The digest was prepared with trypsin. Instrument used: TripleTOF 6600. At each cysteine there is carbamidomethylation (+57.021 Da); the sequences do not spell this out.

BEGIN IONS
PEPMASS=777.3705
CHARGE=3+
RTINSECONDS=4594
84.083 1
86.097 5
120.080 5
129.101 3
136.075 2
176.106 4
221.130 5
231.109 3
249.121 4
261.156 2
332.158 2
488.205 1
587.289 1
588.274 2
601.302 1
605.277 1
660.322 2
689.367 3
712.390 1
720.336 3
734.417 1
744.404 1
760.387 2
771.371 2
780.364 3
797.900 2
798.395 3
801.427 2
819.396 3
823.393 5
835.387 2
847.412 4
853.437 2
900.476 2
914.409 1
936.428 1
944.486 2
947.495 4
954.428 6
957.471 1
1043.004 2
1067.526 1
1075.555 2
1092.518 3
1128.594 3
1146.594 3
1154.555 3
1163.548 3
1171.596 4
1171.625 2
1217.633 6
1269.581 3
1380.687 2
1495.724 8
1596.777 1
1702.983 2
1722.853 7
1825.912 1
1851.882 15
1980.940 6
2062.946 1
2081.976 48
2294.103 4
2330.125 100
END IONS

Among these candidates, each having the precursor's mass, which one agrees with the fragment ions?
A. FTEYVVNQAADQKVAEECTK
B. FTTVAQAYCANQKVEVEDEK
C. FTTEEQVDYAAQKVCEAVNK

Option C. Count the b and y ions that match: 3 for A, 5 for B and 17 for C.

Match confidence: 0.99
Peak assignments:
- y2, 261.156
- y6, 720.336
- y7, 819.396
- y8, 947.495
- y9, 1075.555
- y10, 1146.594
- y11, 1217.633
- y12, 1380.687
- y13, 1495.724
- y14^2, 797.900
- y15, 1722.853
- y16, 1851.882
- y17, 1980.940
- y18, 2081.976
- b2, 249.121
- b7, 835.387
- b19^2, 1092.518
- y1-H2O, 129.101
- y10-H2O, 1128.594
- b2-H2O, 231.109
- b3-H2O, 332.158
- a2, 221.130
- prec-H2O^3, 771.371
- imm. F, 120.080
- imm. Y, 136.075
- y14^2 isotope, 798.395